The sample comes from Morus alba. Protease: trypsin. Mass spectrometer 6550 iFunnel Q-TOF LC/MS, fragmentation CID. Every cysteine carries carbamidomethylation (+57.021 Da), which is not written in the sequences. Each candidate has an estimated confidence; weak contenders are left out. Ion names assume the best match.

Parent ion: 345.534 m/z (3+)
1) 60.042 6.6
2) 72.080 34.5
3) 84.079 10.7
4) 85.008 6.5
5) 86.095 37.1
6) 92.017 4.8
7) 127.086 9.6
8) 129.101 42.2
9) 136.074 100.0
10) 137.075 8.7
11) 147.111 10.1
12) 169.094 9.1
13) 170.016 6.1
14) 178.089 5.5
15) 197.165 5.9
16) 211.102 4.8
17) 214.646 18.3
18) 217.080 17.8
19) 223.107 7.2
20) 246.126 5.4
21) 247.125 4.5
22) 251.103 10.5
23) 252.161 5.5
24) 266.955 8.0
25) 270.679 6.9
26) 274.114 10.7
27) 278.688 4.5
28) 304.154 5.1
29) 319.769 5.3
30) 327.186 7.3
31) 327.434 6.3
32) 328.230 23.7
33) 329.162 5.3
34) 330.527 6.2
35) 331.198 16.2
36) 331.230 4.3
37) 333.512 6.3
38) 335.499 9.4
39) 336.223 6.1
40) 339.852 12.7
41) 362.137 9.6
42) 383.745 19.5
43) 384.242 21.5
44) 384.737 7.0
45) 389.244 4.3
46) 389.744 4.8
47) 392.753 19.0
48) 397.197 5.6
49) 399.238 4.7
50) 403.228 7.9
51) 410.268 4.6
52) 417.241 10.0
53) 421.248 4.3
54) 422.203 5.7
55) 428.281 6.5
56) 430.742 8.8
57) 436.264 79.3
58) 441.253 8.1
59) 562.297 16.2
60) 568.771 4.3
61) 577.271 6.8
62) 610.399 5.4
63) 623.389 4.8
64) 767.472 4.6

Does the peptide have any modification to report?
No, there is none to report.

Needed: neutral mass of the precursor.
(m/z − 1.00728) × 3 = 1033.580 Da.

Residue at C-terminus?
That is lysine (K).

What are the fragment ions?
y1+ 147.111 | y3+ 331.230 | y4+ 428.281 | y4++ 214.646 | y5++ 278.688 | y6++ 328.230 | y7++ 392.753 | y8++ 436.264 | b2+ 251.103 | b5++ 304.154 | y1-H2O+ 129.101 | y7-NH3+ 767.472 | y7-H2O++ 383.745 | y7-NH3++ 384.242 | b3-H2O+ 362.137 | a2+ 223.107 | prec-NH3+++ 339.852 | int SE 217.080 | imm(V) 72.080 | imm(K-NH3) 84.079 | imm(L/I) 86.095 | imm(Y) 136.074

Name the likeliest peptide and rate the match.
YSEVKPALK
Estimated confidence: high
Also possible: -